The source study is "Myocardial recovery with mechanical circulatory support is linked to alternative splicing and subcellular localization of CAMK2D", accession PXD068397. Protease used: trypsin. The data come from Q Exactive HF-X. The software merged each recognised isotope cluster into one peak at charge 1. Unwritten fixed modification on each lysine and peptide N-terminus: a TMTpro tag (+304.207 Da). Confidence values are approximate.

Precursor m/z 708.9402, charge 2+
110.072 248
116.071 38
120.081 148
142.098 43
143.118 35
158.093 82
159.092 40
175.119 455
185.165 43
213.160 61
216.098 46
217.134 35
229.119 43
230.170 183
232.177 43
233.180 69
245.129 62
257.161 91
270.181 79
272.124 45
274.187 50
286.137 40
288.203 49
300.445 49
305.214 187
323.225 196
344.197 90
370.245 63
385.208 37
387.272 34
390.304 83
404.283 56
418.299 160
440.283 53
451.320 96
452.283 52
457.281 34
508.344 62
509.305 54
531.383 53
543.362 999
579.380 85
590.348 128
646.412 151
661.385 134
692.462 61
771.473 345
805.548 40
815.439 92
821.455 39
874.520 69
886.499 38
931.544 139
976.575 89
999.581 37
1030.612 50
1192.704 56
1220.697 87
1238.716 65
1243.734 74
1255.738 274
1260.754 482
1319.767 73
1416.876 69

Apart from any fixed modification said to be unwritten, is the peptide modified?
Modifications to report: none.

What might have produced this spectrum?
LLDIDGVLVR
Estimated confidence: very high

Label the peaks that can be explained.
mz,ion
543.362,y5
175.119,y1
771.473,y7
305.214,cleaved tag
418.299,b1
646.412,b3
931.544,b6
257.161,y2-NH3
390.304,a1
158.093,y1-NH3
270.181,internal GVL
874.520,b5
1416.876,parent
370.245,y3-NH3
213.160,internal VL
531.383,b2
274.187,y2
1030.612,b7
272.124,internal DGV
185.165,internal VL-CO
229.119,internal LD
886.499,y8
999.581,y9
385.208,internal IDGV
387.272,y3

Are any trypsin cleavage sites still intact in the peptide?
No site was missed.

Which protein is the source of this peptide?
Haloacid dehalogenase-like hydrolase domain-containing 5 (HDHD5, Q9BXW7), residues 50 to 59.

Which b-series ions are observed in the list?
b1, b2, b3, b5, b6 and b7.